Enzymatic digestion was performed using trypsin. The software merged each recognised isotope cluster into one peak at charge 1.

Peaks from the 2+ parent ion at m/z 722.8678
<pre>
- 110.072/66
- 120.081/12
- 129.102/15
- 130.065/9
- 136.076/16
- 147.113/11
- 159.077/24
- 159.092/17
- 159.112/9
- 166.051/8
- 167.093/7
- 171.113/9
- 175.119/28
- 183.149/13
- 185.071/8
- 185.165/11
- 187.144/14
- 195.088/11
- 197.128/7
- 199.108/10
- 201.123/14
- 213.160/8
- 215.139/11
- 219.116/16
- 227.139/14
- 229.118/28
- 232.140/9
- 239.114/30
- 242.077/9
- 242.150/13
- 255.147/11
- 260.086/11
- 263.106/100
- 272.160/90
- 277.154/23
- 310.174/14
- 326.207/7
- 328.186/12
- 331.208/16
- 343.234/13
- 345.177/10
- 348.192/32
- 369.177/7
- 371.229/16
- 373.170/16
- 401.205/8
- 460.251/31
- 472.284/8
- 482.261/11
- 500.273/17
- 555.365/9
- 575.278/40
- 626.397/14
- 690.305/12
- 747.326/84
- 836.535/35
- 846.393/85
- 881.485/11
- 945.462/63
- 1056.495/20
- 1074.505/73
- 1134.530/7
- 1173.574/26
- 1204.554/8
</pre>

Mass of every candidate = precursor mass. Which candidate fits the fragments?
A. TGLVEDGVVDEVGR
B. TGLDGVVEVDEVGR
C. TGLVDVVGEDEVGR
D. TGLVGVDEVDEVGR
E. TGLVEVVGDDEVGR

Best fit: E
The b and y ion matches total 12 for A, 8 for B, 10 for C, 10 for D and 15 for E.

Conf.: secure
Interpreted peaks: y1 (175.12), y2 (232.14), y3 (331.21), y4 (460.25), y5 (575.28), y6 (690.31), y7 (747.33), y8 (846.39), y9 (945.46), y10 (1074.51), y11 (1173.57), b2 (159.08), b3 (272.16), b4 (371.23), b5 (500.27), y10-H2O (1056.50), b5-H2O (482.26), a4 (343.23), GL internal (171.11), LV-CO internal (185.17), VE-CO internal (201.12), LV internal (213.16), VE internal (229.12), VEV-H2O internal (310.17), VEV internal (328.19)